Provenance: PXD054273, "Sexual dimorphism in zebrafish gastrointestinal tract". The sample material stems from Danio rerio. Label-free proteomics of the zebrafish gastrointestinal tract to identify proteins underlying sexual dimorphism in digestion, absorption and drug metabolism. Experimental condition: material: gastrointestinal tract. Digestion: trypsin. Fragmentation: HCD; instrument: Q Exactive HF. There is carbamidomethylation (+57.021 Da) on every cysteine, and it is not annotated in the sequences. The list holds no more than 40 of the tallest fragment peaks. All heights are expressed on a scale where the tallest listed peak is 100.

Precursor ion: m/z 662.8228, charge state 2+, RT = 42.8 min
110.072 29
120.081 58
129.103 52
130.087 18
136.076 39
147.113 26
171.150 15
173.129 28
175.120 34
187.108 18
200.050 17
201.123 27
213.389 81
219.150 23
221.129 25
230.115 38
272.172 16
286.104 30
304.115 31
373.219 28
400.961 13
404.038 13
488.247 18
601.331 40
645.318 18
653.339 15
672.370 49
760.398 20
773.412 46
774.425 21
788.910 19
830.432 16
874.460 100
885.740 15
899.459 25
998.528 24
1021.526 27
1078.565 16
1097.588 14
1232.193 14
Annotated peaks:
* 120.081 = imm. F
* 175.120 = y1
* 272.172 = y2
* 286.104 = b3-H2O
* 304.115 = b3
* 373.219 = y3
* 488.247 = y4
* 601.331 = y5
* 672.370 = y6
* 773.412 = y7
* 874.460 = y8
* 1021.526 = y9
Peptide candidates:
1) SDTFTTALDTPR (very high)
Chemical formula: C56H89N15O22
Mass error: +0.3 ppm
Share of listed intensity explained: 41%
Cleavages seen: 9 of 11
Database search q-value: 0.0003
From protein: Tenascin isoform X1 (tnca, A0AB32TRK9)
Species: Danio rerio
Measured neutral mass: 1323.631 Da
Peptide ends: one end was not made by the enzyme
Residues whose order the peaks leave open: S1-T3